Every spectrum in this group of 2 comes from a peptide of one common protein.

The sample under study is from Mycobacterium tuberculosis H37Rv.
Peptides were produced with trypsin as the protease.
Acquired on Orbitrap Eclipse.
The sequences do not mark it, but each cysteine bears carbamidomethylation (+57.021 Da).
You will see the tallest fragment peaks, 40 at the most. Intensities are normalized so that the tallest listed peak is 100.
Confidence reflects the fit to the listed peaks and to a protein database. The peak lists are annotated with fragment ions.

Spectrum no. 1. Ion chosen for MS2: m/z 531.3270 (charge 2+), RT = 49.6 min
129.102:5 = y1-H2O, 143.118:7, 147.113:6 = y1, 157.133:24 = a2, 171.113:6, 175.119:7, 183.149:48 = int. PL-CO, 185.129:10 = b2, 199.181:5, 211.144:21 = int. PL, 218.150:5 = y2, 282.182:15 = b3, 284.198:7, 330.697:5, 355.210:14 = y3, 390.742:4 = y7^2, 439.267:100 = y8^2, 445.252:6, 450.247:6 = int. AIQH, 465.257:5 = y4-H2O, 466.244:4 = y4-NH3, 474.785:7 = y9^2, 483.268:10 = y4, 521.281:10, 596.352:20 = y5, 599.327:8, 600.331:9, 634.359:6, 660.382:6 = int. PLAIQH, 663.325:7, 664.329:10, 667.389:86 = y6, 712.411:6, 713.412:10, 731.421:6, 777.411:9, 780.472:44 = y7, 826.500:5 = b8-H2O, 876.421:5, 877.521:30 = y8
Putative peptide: LAPLAIQHAK
Certainty: near certain, 99%

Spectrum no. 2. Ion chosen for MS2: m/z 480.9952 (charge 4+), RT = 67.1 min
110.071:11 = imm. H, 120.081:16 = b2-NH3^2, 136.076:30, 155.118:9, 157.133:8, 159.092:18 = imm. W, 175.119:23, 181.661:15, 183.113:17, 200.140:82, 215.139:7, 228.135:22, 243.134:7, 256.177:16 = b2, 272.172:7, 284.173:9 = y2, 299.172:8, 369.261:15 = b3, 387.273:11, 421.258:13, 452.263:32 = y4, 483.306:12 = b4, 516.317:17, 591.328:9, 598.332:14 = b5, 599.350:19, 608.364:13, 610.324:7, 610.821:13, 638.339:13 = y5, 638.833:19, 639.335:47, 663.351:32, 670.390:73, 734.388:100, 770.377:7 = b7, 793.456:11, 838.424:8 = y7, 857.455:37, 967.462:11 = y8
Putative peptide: RVLNDDGAIEEAWPAHK
Certainty: near certain, 99%

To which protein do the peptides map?
Probable enoyl-CoA hydratase EchA6 (echA6, P9WNP1).

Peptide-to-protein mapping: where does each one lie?
LAPLAIQHAK (187-196), RVLNDDGAIEEAWPAHK (197-213).

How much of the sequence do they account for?
27 of the 243 residues, or 11%.